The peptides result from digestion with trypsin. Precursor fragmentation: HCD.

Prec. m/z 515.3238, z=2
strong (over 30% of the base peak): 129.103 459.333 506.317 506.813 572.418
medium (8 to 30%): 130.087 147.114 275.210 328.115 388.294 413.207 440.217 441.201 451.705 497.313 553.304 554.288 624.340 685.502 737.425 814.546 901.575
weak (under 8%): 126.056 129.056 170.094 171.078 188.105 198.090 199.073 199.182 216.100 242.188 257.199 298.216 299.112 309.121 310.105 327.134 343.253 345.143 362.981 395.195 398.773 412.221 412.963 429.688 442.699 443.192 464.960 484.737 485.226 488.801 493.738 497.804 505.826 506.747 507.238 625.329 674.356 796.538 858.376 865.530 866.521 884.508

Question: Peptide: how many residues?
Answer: Residue count: 9.

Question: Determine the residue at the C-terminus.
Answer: K, that is, lysine.

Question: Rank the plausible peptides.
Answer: QSQ[Deamidated]LLALKK [firm]

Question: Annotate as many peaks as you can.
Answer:
147.11: y1
275.21: y2
388.29: y3
459.33: y4
572.42: y5
685.50: y6
343.25: y6²⁺
814.55: y7
901.58: y8
216.10: b2
345.14: b3
129.10: y1-H2O
130.09: y1-NH3
257.20: y2-H2O
198.09: b2-H2O
199.07: b2-NH3
327.13: b3-H2O
328.12: b3-NH3
440.22: b4-H2O
441.20: b4-NH3
553.30: b5-H2O
554.29: b5-NH3
624.34: b6-H2O
625.33: b6-NH3
737.43: b7-H2O
188.11: a2
506.32: prec-H2O²⁺
506.81: prec-NH3²⁺
242.19: internal-LK
298.22: internal-LLA

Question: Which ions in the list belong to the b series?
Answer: b2 and b3.

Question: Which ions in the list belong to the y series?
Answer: y1, y2, y3, y4, y5, y6, y7 and y8.